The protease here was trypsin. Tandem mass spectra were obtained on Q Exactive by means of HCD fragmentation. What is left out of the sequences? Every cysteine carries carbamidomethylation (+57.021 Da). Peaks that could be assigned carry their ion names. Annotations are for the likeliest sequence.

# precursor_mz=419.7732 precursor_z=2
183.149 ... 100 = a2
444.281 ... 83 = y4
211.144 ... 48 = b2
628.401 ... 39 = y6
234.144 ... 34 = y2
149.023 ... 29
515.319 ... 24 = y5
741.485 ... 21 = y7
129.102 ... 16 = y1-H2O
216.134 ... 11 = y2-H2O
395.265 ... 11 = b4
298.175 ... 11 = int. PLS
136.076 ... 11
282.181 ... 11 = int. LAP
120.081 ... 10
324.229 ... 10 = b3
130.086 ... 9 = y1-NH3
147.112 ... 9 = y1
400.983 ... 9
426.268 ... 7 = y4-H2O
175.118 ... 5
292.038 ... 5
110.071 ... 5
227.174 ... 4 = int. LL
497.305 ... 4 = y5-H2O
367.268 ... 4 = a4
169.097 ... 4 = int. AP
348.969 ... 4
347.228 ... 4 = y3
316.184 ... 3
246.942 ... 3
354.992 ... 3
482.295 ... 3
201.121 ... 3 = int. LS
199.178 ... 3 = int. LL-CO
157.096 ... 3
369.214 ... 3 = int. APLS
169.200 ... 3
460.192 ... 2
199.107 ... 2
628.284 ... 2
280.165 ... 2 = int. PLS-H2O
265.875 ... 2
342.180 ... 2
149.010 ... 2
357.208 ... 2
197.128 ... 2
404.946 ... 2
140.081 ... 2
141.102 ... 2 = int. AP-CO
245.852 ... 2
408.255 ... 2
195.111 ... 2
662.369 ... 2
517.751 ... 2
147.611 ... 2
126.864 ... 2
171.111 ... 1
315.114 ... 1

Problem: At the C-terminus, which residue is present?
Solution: Lysine, i.e. K.

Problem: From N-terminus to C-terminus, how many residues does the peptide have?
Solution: Residues: 8.

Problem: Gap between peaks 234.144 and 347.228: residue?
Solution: They sit 113.084 apart, and that matches leucine or isoleucine (L/I) (residue mass 113.084).

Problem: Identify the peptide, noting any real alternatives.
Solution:
* PLLAPLSK	0.99

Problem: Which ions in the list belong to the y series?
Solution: y1, y2, y3, y4, y5, y6 and y7.

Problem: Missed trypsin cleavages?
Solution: No.